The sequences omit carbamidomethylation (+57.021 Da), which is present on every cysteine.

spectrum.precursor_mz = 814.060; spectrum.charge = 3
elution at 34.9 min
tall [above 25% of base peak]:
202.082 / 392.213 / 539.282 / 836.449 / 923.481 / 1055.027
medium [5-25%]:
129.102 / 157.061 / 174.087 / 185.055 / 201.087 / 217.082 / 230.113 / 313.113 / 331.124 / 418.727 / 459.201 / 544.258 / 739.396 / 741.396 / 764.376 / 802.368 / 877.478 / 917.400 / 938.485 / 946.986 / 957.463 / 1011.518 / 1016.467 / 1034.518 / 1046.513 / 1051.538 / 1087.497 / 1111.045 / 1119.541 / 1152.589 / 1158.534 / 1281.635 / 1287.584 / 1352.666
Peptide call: NSESESNK(ac)VAAETQSPSLFGSTK (prob. 60%) / (ac)-NSESESNKVAAETQSPSLFGSTK (prob. 30%)
The fragments leave the site open.
Source protein: Nuclear pore complex protein Nup50 (NUP50, Q9UKX7) | Protein positions: 207-229 | Organism: Homo sapiens
Peak annotations, taking the likeliest candidate: y4 = 392.21, y5 = 539.28, y7 = 739.40, y8 = 836.45, y8^2+ = 418.73, y9 = 923.48, y10 = 1051.54, y11 = 1152.59, y12 = 1281.64, y13 = 1352.67, b2 = 202.08, b3 = 331.12, y1-H2O = 129.10, y10-NH3 = 1034.52, y20-H2O^2+ = 1046.51, b2-NH3 = 185.06, b3-H2O = 313.11, b19-NH3^2+ = 1016.47, a2 = 174.09, int(AE) = 201.09, int(SE) = 217.08, int(TQ) = 230.11

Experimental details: The sample originates from Homo sapiens. Enzymatic digestion was performed using trypsin. Fragmentation method: HCD.